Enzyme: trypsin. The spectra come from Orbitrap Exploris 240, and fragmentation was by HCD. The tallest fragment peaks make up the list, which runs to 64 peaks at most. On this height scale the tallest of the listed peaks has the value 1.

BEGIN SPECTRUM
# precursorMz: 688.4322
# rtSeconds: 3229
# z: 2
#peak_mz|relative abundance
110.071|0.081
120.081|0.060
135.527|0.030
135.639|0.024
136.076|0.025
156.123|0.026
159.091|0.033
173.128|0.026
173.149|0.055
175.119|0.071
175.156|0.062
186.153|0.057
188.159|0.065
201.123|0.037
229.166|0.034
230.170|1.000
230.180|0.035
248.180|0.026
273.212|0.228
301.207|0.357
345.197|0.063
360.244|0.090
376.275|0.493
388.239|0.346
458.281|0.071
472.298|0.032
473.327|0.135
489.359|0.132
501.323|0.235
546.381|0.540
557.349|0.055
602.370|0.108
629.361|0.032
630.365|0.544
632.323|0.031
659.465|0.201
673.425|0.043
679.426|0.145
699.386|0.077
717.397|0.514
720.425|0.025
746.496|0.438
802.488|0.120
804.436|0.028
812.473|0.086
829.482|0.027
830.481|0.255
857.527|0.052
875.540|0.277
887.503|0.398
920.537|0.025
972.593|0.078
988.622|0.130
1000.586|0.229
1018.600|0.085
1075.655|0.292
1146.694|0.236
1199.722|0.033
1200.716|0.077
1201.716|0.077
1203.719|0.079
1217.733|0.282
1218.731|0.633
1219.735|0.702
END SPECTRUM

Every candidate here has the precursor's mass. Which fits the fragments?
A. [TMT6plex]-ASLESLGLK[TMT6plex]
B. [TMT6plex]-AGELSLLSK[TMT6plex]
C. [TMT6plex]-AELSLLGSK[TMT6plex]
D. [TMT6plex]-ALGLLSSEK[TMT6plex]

[TMT6plex]-ASLESLGLK[TMT6plex], candidate A. Totals of matched b and y ions: 16 for A, 4 for B, 6 for C and 4 for D.

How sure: confident
Labelled peaks:
230.170 cleaved tag
630.365 b4
546.381 y3
717.397 b5
376.275 y1
746.496 y5
887.503 b7
301.207 b1
388.239 b2
1075.655 y8
875.540 y6
830.481 b6
501.323 b3
1000.586 b8
273.212 a1
659.465 y4
679.426 p-H2O²⁺
473.327 a3
489.359 y2
988.622 y7
802.488 a6
602.370 a4
360.244 a2
812.473 b6-H2O
972.593 a8
699.386 b5-H2O
857.527 y6-H2O
201.123 int(SL)
173.128 int(SL-CO)